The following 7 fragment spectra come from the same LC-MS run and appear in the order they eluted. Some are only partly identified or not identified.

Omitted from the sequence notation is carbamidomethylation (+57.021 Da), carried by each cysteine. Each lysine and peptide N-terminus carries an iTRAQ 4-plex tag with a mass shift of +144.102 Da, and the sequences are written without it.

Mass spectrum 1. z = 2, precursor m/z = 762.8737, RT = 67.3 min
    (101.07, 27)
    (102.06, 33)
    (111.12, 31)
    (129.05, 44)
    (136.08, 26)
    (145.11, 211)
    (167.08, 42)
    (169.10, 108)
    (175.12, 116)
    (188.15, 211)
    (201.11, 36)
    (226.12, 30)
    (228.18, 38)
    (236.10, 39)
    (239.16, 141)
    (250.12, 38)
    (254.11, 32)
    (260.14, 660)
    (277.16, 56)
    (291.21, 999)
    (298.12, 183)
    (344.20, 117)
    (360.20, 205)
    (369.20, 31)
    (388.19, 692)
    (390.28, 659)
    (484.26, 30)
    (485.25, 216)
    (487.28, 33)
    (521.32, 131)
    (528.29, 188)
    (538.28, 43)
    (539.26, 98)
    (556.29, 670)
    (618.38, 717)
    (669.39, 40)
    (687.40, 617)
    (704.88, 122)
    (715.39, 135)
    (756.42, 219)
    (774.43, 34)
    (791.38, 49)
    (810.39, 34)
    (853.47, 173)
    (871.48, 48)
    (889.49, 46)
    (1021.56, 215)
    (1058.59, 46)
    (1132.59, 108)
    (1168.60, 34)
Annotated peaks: 291.21 (y1 +K), 390.28 (y2 +V), 521.32 (y3 +M), 618.38 (y4 +P), 260.14 (b1 +D), 388.19 (b2 +Q), 485.25 (b3 +P), 556.29 (b4 +A), 687.40 (y5-H3PO4), 344.20 (y5-H3PO4^2+), 774.43 (y6-H3PO4), 871.48 (y7-H3PO4), 538.28 (b4-H2O), 539.26 (b4-NH3), 360.20 (a2), 528.29 (a4), 169.10 (internal-PA), 226.12 (internal-QP), 101.07 (imm. Q), 145.11 (whole tag)
Putative peptide: DQPAPSS(ph)PMVK
Chance of being right: 95%
Runners-up: none
Modified residues: phosphorylation on S7
Molecular formula: C57[13C]6H106N15[15N]2O22PS
Bonds covered: 8 of 10

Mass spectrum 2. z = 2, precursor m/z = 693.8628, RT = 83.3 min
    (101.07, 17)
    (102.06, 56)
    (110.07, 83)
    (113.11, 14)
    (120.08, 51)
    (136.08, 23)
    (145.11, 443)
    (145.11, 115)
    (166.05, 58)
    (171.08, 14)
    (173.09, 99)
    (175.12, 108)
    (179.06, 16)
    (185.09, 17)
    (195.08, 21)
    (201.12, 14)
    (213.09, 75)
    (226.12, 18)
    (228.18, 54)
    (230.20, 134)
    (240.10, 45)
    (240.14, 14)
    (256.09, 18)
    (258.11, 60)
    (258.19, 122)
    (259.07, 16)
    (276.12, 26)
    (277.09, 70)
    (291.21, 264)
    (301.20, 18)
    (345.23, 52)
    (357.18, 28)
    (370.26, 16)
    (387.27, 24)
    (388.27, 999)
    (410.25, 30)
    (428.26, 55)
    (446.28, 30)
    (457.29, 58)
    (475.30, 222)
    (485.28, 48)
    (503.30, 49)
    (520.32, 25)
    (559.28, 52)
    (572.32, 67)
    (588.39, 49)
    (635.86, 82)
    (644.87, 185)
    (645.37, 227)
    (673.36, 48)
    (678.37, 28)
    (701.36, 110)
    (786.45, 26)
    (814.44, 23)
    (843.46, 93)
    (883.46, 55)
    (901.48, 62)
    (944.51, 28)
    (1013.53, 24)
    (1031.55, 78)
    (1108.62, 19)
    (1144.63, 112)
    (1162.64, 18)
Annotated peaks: 291.21 (y1 +K), 388.27 (y2 +P), 475.30 (y3 +S), 588.39 (y4 +L), 258.19 (b1 +L), 345.23 (b2 +S), 446.28 (b3 +T), 503.30 (b4 +G), 370.26 (y2-H2O), 457.29 (y3-H2O), 786.45 (y6-H3PO4), 843.46 (y7-H3PO4), 944.51 (y8-H3PO4), 1031.55 (y9-H3PO4), 428.26 (b3-H2O), 485.28 (b4-H2O), 572.32 (b5-H3PO4), 701.36 (b6-H3PO4), 814.44 (b7-H3PO4), 901.48 (b8-H3PO4), 230.20 (a1), 644.87 (precursor-H3PO4^2+), 185.09 (internal-SP), 201.12 (internal-LS), 102.06 (imm. E), 145.11 (whole tag), 645.37 (precursor-H3PO4^2+ iso1)
Putative peptide: LSTGS(ph)ELSPK
Chance of being right: 99%
Runners-up: none
Modified residues: phosphorylation on S5
Molecular formula: C51[13C]6H100N13[15N]2O22P
Bonds covered: 8 of 9
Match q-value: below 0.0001

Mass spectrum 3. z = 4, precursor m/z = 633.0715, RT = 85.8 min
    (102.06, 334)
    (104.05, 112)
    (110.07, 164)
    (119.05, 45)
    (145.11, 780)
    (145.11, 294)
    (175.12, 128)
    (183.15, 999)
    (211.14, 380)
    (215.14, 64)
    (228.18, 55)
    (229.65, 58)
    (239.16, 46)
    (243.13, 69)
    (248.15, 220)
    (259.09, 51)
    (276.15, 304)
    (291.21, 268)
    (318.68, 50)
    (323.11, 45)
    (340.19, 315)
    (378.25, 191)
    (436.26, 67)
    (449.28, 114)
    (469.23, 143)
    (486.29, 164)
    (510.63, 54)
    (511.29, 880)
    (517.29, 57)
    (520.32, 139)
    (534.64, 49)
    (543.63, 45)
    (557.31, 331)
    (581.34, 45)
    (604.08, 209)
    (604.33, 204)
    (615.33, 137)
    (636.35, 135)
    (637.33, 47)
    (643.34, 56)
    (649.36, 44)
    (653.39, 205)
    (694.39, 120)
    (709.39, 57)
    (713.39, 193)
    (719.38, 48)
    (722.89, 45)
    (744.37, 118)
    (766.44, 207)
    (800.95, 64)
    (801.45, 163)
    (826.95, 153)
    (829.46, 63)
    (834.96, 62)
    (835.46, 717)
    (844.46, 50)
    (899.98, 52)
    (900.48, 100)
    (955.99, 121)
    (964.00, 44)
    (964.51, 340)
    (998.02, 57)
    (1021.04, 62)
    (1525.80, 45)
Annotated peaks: 291.21 (y1 +K), 378.25 (y2 +S), 449.28 (y3 +A), 520.32 (y4 +A), 649.36 (y5 +E), 517.29 (y8^2+ +VRE), 653.39 (y9^2+ +K), 766.44 (y11^2+ +PE), 511.29 (y11^3+), 276.15 (b1 +M), 486.29 (b3 +PI), 615.33 (b4 +E), 744.37 (b5 +E), 800.95 (y12-H3PO4^2+), 844.46 (y13-H3PO4^2+), 248.15 (a1), 340.19 (internal-PIE), 469.23 (internal-PIEE), 102.06 (imm. E), 104.05 (imm. M), 145.11 (whole tag)
Putative peptide: MPIEESS(ph)PEKVREEAASK
Chance of being right: 95%
Runners-up: none
Modified residues: phosphorylation on S7
Molecular formula: C96[13C]9H178N26[15N]3O38PS
Bonds covered: 12 of 17

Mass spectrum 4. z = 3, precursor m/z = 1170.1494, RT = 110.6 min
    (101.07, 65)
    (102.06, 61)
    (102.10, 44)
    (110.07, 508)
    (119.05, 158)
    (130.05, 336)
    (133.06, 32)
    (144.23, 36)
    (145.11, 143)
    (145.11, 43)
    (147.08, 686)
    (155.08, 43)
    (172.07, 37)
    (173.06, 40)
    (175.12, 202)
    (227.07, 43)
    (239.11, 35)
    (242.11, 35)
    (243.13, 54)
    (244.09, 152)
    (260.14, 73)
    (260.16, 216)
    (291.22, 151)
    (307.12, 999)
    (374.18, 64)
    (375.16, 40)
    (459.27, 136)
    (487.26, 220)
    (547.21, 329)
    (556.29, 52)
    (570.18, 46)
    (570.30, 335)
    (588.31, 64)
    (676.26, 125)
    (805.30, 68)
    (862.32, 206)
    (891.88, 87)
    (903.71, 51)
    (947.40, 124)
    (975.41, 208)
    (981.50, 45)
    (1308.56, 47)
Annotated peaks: 147.08 (y1 +Q), 260.16 (y2 +L), 260.14 (b1 +D), 375.16 (b2 +D), 547.21 (b4 +GD), 676.26 (b5 +E), 805.30 (b6 +E), 862.32 (b7 +G), 975.41 (b8 +L), 130.05 (y1-NH3), 243.13 (y2-NH3), 891.88 (b15-H3PO4^2+), 947.40 (a8), 173.06 (internal-DG), 239.11 (internal-TH), 244.09 (internal-QD), 101.07 (imm. Q), 102.06 (imm. E), 110.07 (imm. H), 145.11 (whole tag)
Putative peptide: DDGDEEGLLTHS(ph)EEELEHSQDTDAEDGALQ
Chance of being right: 40%
Runners-up: DDGDEEGLLT(ph)HSEEELEHSQDTDAEDGALQ (40%); DDGDEEGLLTHSEEELEHS(ph)QDTDAEDGALQ (5%)
The peaks do not settle the modification site.

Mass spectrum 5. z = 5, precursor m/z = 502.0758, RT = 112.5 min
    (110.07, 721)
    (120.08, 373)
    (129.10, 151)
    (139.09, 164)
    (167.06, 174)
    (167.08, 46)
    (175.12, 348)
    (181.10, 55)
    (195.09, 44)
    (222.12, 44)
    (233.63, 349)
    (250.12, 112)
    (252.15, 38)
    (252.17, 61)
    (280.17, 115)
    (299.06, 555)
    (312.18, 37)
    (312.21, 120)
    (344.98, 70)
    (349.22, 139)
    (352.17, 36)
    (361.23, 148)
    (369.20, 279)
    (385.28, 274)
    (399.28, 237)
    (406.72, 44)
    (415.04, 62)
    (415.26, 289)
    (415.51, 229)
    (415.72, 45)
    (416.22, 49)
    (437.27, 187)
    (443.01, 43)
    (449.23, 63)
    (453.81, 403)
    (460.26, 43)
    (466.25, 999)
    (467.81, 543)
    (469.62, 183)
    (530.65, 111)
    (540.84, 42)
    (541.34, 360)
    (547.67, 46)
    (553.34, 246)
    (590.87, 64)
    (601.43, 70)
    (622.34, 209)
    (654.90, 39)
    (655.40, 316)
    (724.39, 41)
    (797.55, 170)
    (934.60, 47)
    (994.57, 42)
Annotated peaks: 175.12 (y1 +R), 312.18 (y2 +H), 369.20 (y3 +G), 466.25 (y4 +P), 233.63 (y4^2+), 622.34 (y6 +GV), 601.43 (b3 +IKA), 797.55 (b5 +PV), 399.28 (b5^2+), 934.60 (b6 +H), 467.81 (b6^2+), 312.21 (b6^3+), 541.34 (b7^2+ +F), 361.23 (b7^3+), 590.87 (b8^2+ +V), 655.40 (b9^2+ +E), 437.27 (b9^3+), 469.62 (b10^3+ +P), 352.17 (y3-NH3), 449.23 (y4-NH3), 195.09 (internal-GH), 110.07 (imm. H), 120.08 (imm. F)
Putative peptide: IKAPVHFVEPLS(ph)PTGVPGHR
Chance of being right: 70%
Runners-up: IKAPVHFVEPLSPT(ph)GVPGHR (30%)
The peaks do not settle the modification site.

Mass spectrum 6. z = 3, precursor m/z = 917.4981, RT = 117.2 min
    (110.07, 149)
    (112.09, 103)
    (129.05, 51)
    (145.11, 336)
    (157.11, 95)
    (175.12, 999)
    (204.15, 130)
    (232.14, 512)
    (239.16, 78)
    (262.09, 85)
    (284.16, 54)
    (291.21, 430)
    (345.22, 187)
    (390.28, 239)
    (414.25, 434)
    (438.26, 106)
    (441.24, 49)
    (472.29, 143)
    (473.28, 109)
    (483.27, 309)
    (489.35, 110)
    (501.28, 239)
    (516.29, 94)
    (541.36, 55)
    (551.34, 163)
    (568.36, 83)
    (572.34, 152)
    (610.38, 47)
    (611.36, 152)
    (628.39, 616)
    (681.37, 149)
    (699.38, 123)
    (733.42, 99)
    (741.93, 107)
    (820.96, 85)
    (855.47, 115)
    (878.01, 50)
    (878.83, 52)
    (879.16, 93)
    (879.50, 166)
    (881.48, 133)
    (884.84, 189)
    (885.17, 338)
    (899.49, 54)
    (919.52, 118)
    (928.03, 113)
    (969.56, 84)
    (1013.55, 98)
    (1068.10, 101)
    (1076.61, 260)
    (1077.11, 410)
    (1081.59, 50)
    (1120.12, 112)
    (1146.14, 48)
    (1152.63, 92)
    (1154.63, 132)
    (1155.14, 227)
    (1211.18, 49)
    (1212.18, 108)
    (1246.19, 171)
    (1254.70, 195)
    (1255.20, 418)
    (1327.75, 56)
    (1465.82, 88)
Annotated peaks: 175.12 (y1 +R), 541.36 (y4 +PIR), 628.39 (y5 +S), 572.34 (y9^2+), 741.93 (y12^2+ +PLE), 820.96 (y14^2+ +SA), 928.03 (y16^2+ +TL), 1076.61 (y19^2+ +PTV), 1120.12 (y20^2+ +S), 232.14 (b1 +S), 345.22 (b2 +L), 157.11 (y1-H2O), 610.38 (y5-H2O), 611.36 (y5-NH3), 1254.70 (y10-H2O), 1465.82 (y12-NH3), 733.42 (y12-NH3^2+), 919.52 (y16-NH3^2+), 1068.10 (y19-NH3^2+), 1154.63 (y21-H3PO4^2+), 1211.18 (y22-H3PO4^2+), 414.25 (b3-H3PO4), 501.28 (b4-H3PO4), 699.38 (b6-H3PO4), 899.49 (b8-H3PO4), 204.15 (a1), 884.84 (precursor-H3PO4^3+), 516.29 (internal-GAKD), 112.09 (imm. R-NH3), 145.11 (whole tag), 885.17 (precursor-H3PO4^3+ iso1), 1077.11 (y19^2+ iso1), 1155.14 (y21-H3PO4^2+ iso1)
Putative peptide: SLS(ph)SPTVTLSAPLEGAKDSPIRR
Chance of being right: 80%
Runners-up: SLSS(ph)PTVTLSAPLEGAKDSPIRR (15%)
The peaks do not settle the modification site.

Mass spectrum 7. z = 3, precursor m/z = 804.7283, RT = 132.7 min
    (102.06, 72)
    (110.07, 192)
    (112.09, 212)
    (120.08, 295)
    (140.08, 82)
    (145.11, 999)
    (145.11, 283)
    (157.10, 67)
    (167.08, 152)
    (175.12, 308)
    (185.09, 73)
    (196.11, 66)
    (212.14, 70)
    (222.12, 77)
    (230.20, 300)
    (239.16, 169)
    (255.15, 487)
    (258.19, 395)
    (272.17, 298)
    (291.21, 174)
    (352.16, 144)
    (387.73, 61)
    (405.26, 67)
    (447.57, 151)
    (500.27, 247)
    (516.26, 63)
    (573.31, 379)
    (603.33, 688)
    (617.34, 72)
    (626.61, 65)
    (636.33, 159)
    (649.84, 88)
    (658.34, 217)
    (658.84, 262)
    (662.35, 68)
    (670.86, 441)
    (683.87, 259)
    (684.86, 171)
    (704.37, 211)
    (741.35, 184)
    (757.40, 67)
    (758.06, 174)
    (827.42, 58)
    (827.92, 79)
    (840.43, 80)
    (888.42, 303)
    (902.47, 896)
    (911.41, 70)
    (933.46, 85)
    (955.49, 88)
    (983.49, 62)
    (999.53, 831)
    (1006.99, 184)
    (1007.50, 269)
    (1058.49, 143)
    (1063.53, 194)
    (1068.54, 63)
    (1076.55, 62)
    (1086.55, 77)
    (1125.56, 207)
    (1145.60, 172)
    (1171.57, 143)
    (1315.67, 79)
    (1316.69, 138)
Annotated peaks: 175.12 (y1 +R), 272.17 (y2 +P), 603.33 (y5 +PSF), 704.37 (y6 +T), 902.47 (y8 +PT), 999.53 (y9 +P), 500.27 (y9^2+), 258.19 (b1 +I), 405.26 (b2 +F), 617.34 (b4 +PD), 1145.60 (b9), 573.31 (b9^2+), 255.15 (y2-NH3), 1068.54 (y10-H3PO4), 1315.67 (b11-H3PO4), 658.34 (b11-H3PO4^2+), 230.20 (a1), 157.10 (internal-PS-CO), 167.08 (internal-PS-H2O), 185.09 (internal-PS), 516.26 (internal-FPDR), 112.09 (imm. R-NH3), 120.08 (imm. F), 145.11 (whole tag), 658.84 (b11-H3PO4^2+ iso1)
Putative peptide: IFPDRLSGDTS(ph)PPTTPSFPR
Chance of being right: 80%
Runners-up: IFPDRLSGDT(ph)SPPTTPSFPR (20%)
The peaks do not settle the modification site.

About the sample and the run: Organism: Mus musculus. The study asks how type I interferon (IFN-α) changes protein phosphorylation in the brain. Primary mouse microglia and astrocytes were treated with IFN-α for 0, 5, 15 and 30 min, and cerebella of transgenic GIFN39 mice with brain-targeted IFN-α production were compared with wild-type mice. Conditions were multiplexed with isobaric labels, and peptides were split into phospho-enriched and non-phosphorylated populations with HILIC fractionation. Conditions of this sample: material: primary astrocytes; extract: singly phosphorylated peptides; fraction: 2. Protease for the digest: trypsin. Acquired on Q Exactive.